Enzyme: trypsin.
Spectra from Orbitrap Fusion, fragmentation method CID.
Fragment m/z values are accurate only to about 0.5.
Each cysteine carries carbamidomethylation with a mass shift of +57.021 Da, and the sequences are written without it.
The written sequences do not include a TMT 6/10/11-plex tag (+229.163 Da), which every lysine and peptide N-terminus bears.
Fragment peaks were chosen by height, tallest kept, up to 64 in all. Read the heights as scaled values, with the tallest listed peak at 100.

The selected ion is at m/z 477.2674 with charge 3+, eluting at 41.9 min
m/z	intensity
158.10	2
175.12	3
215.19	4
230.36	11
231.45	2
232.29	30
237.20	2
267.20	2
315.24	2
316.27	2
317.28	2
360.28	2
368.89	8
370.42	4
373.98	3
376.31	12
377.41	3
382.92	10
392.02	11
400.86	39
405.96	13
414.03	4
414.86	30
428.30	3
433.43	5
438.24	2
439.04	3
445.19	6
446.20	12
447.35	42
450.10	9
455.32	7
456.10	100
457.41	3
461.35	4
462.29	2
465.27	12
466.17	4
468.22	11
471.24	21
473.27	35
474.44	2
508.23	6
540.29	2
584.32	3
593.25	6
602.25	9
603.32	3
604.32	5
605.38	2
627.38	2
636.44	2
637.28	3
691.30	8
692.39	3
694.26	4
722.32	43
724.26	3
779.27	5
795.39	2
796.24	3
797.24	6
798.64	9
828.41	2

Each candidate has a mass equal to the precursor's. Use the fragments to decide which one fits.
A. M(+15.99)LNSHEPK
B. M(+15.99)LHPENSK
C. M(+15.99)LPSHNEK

M(+15.99)LNSHEPK, candidate A.

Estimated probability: 99%
Labelled peaks: {"y(1)": 376.31, "y(2)": 473.27, "y(3)": 602.25, "y(4)++": 370.42, "b(3)": 604.32, "b(4)": 691.30, "b(5)": 828.41, "b(5)++": 414.86, "y(2)-H2O": 455.32, "y(3)-H2O": 584.32, "y(1) iso1": 377.41, "y(2) iso1": 474.44, "y(3) iso1": 603.32, "b(3) iso1": 605.38, "b(4) iso1": 692.39}